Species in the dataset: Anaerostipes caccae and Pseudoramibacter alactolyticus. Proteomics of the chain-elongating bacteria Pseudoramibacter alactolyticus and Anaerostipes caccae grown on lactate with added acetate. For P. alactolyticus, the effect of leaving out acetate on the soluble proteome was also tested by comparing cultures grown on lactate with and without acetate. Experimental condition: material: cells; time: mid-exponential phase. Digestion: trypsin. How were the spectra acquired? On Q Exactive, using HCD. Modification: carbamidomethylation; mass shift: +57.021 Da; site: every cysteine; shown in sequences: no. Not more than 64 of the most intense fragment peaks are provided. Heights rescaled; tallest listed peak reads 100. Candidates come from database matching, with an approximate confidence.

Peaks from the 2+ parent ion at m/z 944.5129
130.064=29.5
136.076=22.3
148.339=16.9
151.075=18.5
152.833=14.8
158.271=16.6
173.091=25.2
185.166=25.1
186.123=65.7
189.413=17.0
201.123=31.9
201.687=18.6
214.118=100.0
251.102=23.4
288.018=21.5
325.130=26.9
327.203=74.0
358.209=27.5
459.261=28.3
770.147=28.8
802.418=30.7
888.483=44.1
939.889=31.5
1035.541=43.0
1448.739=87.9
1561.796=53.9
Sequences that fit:
1) NVLLGGEGLFNTTLTGPGK (probable)
Calculated monoisotopic mass: 1887.0102 Da; Error: +0.6 ppm; Explained intensity: 57%; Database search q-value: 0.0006; Protein: TIGR00266 family protein (HMP0721_0208, E6MDX5); Residues: 183-201; Protein's organism: Pseudoramibacter alactolyticus; Measured neutral mass: 1887.011 Da; Order taken from the database: N1-V2, G5-L9, N11-L14, G16-K19
What each peak is:
186.123: a2
214.118: b2
327.203: b3
358.209: y4
459.261: y5
888.483: y9
1035.541: y10
1448.739: y15
1561.796: y16